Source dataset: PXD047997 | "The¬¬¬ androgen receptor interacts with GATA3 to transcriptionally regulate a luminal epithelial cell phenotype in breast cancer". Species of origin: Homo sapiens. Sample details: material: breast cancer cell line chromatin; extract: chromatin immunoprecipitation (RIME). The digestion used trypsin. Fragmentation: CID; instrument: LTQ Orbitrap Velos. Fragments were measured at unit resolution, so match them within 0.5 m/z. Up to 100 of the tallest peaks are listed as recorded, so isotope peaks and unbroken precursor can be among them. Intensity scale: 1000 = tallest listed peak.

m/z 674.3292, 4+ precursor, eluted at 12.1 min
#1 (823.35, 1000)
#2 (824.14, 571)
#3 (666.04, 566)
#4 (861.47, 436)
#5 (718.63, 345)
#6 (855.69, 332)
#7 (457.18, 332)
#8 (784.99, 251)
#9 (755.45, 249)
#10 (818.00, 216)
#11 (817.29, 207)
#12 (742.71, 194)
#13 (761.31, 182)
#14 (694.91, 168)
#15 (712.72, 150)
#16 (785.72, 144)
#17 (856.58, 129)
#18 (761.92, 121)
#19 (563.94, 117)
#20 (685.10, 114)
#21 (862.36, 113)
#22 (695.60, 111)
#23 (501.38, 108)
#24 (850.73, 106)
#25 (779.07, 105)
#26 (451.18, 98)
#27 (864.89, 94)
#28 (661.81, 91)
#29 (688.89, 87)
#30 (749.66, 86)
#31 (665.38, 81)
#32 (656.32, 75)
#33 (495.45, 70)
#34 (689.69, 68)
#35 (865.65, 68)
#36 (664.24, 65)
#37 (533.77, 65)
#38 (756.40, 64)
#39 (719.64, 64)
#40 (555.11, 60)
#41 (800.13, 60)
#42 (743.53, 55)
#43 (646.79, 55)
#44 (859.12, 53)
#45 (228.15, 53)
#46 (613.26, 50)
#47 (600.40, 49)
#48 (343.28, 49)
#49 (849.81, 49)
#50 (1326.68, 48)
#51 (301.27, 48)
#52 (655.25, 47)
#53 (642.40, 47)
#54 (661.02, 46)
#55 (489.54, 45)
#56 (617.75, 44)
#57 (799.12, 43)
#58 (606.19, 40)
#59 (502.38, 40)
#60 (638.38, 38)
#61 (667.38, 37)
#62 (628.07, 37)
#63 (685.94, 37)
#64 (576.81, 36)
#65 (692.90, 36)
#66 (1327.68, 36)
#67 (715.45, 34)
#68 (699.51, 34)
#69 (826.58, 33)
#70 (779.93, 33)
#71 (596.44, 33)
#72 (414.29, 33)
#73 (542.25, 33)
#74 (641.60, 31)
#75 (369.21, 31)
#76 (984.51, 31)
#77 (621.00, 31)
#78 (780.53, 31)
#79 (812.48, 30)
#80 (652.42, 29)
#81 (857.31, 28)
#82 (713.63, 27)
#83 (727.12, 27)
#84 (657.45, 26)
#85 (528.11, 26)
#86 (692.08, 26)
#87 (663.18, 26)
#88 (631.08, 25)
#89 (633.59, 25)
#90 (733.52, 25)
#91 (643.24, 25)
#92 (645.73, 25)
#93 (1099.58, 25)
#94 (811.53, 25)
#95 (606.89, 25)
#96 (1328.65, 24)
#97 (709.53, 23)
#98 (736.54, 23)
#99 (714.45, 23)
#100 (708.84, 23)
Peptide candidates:
1. LNDAQAPKEEDN[+0.9840]NKPGKEDGNKPGK, 0.60
2. LNDAQAPKEEDNN[+0.9840]KPGKEDGNKPGK, 0.40
The fragments leave the site open.
Neutral mass: 2693.288 Da
Assigned peaks (top candidate): 228.15 = b2+ | 301.27 = y3+ | 343.28 = b3+ | 414.29 = b4+ | 457.18 = y13+++ | 542.25 = b5+ | 563.94 = y11++ | 600.40 = y6+ | 613.26 = b6+ | 628.07 = y12++ | 685.10 = y13++ | 694.91 = y19+++ | 715.45 = y7+ | 718.63 = y20+++ | 742.71 = y14++ | 761.31 = y21+++ | 784.99 = b14++ or y22+++ | 800.13 = y15++ | 823.35 = y23+++ | 861.47 = y24+++ | 864.89 = y16++ | 1326.68 = b12+ | 1327.68 = b12+ isotope